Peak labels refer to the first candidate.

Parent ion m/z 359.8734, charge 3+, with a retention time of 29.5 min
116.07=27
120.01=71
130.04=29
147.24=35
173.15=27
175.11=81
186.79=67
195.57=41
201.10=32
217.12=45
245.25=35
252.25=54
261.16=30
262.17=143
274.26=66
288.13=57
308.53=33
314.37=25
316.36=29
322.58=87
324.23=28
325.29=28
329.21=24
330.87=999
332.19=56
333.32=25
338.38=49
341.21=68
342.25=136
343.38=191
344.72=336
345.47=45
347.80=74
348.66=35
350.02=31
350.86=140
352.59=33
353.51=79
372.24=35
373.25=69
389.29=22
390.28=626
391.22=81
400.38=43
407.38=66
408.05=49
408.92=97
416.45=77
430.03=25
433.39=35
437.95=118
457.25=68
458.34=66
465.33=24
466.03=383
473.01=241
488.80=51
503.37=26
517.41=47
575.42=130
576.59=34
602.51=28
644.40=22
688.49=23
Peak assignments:
175.11 → y1 +R
262.17 → y2 +S
390.28 → y3 +Q
503.37 → y4 +I
466.03 → y8(2+)
575.42 → b5
688.49 → b6 +I
344.72 → b6(2+)
408.92 → b7(2+) +Q
391.22 → y3 M+1
576.59 → b5 M+1
Best candidate: FGKELIQSR (probable, 90%)
Modified residues: none
Calculated mass: 1076.5978 Da
Precursor error: +0.5 ppm
Explained intensity: 33%
Bond coverage: 5 of 8
Measured neutral mass: 1076.598 Da

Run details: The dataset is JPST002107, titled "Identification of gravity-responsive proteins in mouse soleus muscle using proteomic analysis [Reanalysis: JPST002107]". The sample material stems from Mus musculus. Digestion: trypsin. Which instrument and fragmentation? LTQ Orbitrap Elite and CID. Fragments were measured at unit resolution, so match them within 0.5 m/z.